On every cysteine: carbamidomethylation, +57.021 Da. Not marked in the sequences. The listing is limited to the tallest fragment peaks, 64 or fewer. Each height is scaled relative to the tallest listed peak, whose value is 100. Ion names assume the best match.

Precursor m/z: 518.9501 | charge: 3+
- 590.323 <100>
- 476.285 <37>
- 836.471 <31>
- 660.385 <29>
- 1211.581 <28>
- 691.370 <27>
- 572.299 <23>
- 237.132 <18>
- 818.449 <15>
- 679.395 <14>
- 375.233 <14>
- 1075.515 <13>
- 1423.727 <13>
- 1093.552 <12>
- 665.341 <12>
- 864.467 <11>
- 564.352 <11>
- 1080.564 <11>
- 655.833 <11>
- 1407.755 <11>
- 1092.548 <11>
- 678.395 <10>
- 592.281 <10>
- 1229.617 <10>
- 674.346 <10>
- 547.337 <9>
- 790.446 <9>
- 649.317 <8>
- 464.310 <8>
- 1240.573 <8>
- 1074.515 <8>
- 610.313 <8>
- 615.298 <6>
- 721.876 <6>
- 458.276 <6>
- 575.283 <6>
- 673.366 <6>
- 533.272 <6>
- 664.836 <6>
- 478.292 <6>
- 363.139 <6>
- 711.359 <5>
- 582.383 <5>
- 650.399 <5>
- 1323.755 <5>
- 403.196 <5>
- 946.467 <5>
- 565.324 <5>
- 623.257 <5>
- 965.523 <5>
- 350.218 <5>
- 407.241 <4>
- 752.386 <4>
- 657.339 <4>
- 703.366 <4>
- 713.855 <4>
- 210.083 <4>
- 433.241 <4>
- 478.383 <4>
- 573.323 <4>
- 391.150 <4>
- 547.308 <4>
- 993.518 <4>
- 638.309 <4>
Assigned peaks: 237.13 int(VH); 350.22 int(IVH); 375.23 y3; 458.28 y4-H2O; 476.29 y4; 564.35 b5; 590.32 y5; 615.30 y10++; 650.40 a6; 655.83 y11-H2O++; 660.39 b6-H2O; 664.84 y11++; 673.37 y6-H2O; 674.35 y6-NH3; 678.40 b6; 691.37 y6; 836.47 a7; 864.47 b7; 965.52 b8; 1074.52 y9-H2O; 1075.52 y9-NH3; 1092.55 y9; 1093.55 y9 isotope; 1211.58 y10-H2O; 1229.62 y10; 1423.73 y12-H2O
Possible peptides:
  IIVHTNWTNTISR (very strong, 99%)
Calculated monoisotopic mass: 1553.8314 Da | Intensity explained: 62% | Cleavages seen: 9 of 12 | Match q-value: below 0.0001 | Neutral mass: 1553.828 Da | Residues whose order the peaks leave open: I11-R13

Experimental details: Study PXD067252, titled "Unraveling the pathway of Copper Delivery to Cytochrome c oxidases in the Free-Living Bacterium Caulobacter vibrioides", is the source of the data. The origin of the sample is Caulobacter vibrioides NA1000. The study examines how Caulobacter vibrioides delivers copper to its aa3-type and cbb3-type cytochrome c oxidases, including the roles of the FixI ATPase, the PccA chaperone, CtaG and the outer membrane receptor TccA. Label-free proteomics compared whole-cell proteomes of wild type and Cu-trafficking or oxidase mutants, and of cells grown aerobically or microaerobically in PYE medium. Sample conditions: strain: NA1000; material: whole cells. The proteins were cleaved with trypsin. Instrument used: timsTOF Pro.